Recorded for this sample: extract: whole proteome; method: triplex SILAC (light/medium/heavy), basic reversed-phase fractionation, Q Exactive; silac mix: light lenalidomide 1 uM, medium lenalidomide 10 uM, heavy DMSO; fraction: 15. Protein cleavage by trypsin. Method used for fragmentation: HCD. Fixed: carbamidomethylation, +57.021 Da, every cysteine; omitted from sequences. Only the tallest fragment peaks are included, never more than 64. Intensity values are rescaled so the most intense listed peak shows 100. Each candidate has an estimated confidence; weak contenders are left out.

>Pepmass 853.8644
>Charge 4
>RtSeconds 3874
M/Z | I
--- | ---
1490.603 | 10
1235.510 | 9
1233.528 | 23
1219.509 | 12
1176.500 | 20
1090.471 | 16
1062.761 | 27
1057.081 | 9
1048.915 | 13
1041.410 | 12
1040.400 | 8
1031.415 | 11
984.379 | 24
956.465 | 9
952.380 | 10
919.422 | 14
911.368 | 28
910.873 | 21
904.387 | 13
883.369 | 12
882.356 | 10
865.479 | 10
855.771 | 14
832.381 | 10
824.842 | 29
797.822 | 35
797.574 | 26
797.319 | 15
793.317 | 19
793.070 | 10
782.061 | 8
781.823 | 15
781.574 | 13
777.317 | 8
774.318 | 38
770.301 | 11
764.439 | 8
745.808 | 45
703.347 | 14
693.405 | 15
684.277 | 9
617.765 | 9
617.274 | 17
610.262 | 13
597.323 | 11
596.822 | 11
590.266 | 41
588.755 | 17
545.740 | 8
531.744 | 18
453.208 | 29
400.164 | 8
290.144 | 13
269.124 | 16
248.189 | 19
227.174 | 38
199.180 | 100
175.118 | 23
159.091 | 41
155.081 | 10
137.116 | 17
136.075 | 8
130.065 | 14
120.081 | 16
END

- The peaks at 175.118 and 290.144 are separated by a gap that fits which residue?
  The residue matching the gap of 115.026 is aspartate (D), residue mass 115.027.

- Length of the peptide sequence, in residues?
  29 residues in total.

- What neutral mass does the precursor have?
  Using (m/z − 1.00728) × 4, the mass is 3411.428 Da.

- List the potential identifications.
  ILPGNMKDNFWEM(ox)GDTGPCGPCSEIHYDR
Conf.: 95%

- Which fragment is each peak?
  120.081  imm. F
136.075  imm. Y
155.081  int. PG
159.091  imm. W
175.118  y1
199.180  a2
227.174  b2
269.124  int. PGN
290.144  y2
400.164  int. PGNM
453.208  y3
588.755  y9²⁺
590.266  y4
617.274  y10²⁺
703.347  y5
745.808  y12²⁺
774.318  y13²⁺
797.319  y27⁴⁺
797.574  y27⁴⁺+i
797.822  y27⁴⁺+2i
824.842  y14²⁺
882.356  y15²⁺
910.873  y16²⁺
911.368  y16²⁺+i
919.422  y7
952.380  y17-CH4SO²⁺
984.379  y17²⁺
1040.400  y18-NH3²⁺
1048.915  y18²⁺
1062.761  y27³⁺
1090.471  b19²⁺
1176.500  y9
1233.528  y10
1490.603  y12